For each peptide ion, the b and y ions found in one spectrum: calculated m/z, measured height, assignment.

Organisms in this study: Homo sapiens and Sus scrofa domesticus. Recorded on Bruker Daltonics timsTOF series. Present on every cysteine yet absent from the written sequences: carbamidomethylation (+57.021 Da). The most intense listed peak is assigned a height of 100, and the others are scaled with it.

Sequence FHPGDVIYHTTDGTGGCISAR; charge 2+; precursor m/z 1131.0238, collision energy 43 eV
285.135	68	b2
720.346	74	y7
766.388	21	b7
821.393	10	y8
878.415	100	y9
993.442	47	y10
1167.558	59	b10
1383.633	85	b12

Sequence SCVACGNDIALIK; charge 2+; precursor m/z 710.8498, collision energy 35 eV
248.070	39	b2
347.138	38	b3
373.281	53	y3
418.175	43	b4
557.402	20	y5
786.472	47	y7
843.493	81	y8
1003.524	100	y9
1074.561	43	y10
1173.630	25	y11

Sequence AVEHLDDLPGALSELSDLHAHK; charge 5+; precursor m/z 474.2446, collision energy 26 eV
246.638	100	y4++
284.172	81	y2
492.268	24	y4
524.259	20	b10++
559.777	77	b11++
568.788	57	y10++
605.352	100	y5
720.379	68	y6
780.352	75	b7
807.411	45	y7
893.436	51	b8
920.495	58	y8
990.489	20	b9
1047.510	55	b10

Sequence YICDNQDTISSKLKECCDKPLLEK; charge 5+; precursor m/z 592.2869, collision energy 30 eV
277.155	56	b2
389.239	57	y3
437.185	77	b3
502.324	81	y4
552.212	61	b4
599.376	34	y5
646.305	59	y10++
666.255	51	b5
710.352	100	y11++
727.471	55	y6
766.894	67	y12++
794.314	9	b6
830.942	54	y13++
874.458	81	y14++
917.974	67	y15++
974.516	51	y16++

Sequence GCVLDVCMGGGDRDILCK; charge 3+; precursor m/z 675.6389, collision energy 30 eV
218.059	53	b2
307.143	100	y2
317.128	55	b3
420.228	42	y3
430.212	58	b4
517.258	86	y9++
611.289	69	y11++
644.307	27	b6
691.305	71	y12++
798.352	74	y14++
854.894	97	y15++
904.429	82	y16++
935.378	31	b8
1090.531	42	y10
1381.602	50	y12